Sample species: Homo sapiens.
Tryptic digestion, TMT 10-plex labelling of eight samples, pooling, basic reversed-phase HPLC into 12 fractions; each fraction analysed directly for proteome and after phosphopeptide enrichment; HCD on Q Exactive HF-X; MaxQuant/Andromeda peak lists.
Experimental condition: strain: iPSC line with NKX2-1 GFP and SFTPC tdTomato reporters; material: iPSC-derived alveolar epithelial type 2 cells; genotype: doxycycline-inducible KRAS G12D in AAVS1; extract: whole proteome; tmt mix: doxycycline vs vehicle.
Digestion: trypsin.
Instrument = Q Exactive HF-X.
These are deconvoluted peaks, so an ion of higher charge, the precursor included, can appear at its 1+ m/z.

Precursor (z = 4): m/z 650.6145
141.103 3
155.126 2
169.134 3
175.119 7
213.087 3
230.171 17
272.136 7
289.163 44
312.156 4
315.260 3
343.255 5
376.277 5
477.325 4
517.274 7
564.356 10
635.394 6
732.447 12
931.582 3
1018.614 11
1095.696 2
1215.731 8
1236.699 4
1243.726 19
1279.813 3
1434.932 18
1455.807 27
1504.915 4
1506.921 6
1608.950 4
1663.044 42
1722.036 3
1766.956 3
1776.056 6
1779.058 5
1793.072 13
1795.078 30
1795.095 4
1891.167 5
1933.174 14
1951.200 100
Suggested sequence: [TMT6plex]-IAC[Carbamidomethyl]K[TMT6plex]SPQPDPVDTPASTK[TMT6plex]
Reliability: high
Modified residues: a TMT 6/10/11-plex tag on the N-terminus, carbamidomethylation on C3, a TMT 6/10/11-plex tag on K4 and a TMT 6/10/11-plex tag on K18; Formula: C105[13C]12H194N25[15N]3O35S; Calculated mass: 2598.4296 Da; Share of listed intensity explained: 29%; Bond coverage: 11 of 17; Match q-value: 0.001; Organism: Homo sapiens; Precursor neutral mass: 2598.429 Da; Order not fixed by the main ion series: A2-K4, P6-Q7, P8-D9, P10-D12
Ion assignments: {"376.277": "y1", "477.325": "y2", "564.356": "y3", "635.394": "y4", "732.447": "y5", "343.255": "b1", "931.582": "b4", "1018.614": "b5", "1243.726": "b7", "1455.807": "b9", "1766.956": "b12", "315.260": "a1", "1215.731": "a7", "312.156": "DPV internal", "230.171": "tag ion"}